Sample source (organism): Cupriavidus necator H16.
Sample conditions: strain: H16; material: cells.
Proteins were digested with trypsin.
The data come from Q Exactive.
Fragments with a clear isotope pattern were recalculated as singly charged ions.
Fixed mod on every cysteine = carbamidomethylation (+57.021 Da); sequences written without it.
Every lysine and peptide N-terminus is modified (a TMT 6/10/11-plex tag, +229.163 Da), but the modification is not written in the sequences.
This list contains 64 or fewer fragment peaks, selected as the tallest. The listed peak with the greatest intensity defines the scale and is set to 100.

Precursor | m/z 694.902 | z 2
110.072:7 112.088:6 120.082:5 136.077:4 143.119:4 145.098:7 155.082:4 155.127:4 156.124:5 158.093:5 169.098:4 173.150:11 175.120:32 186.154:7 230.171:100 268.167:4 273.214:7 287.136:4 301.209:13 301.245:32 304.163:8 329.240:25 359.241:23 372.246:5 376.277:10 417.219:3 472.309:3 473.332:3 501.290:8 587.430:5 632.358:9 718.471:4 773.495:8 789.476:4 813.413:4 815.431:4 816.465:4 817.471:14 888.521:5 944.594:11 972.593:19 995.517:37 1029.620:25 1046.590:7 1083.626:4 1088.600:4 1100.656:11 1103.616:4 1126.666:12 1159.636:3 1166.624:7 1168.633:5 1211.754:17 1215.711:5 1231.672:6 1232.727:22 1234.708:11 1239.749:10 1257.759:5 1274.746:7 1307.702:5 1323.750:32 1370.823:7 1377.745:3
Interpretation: AAEGGKPGIM
How sure: fair
Competing matches: nothing close
Observed mass: 1387.789 Da
Annotation:
110.072 7 ?
112.088 6 ?
120.082 5 ?
136.077 4 ?
143.119 4 ?
145.098 7 ?
155.082 4 ?
155.127 4 ?
156.124 5 ?
158.093 5 ?
169.098 4 ?
173.150 11 ?
175.120 32 ?
186.154 7 ?
230.171 100 cleaved tag
268.167 4 ?
273.214 7 a1
287.136 4 ?
301.209 13 b1
301.245 32 ?
304.163 8 ?
329.240 25 ?
359.241 23 ?
372.246 5 b2
376.277 10 ?
417.219 3 y4
472.309 3 ?
473.332 3 ?
501.290 8 b3
587.430 5 ?
632.358 9 ?
718.471 4 ?
773.495 8 ?
789.476 4 ?
813.413 4 ?
815.431 4 ?
816.465 4 ?
817.471 14 ?
888.521 5 y7
944.594 11 a6
972.593 19 b6
995.517 37 ?
1029.620 25 ?
1046.590 7 ?
1083.626 4 ?
1088.600 4 y9
1100.656 11 ?
1103.616 4 ?
1126.666 12 b8
1159.636 3 ?
1166.624 7 ?
1168.633 5 ?
1211.754 17 a9
1215.711 5 ?
1231.672 6 ?
1232.727 22 ?
1234.708 11 ?
1239.749 10 b9
1257.759 5 ?
1274.746 7 ?
1307.702 5 ?
1323.750 32 ?
1370.823 7 ?
1377.745 3 ?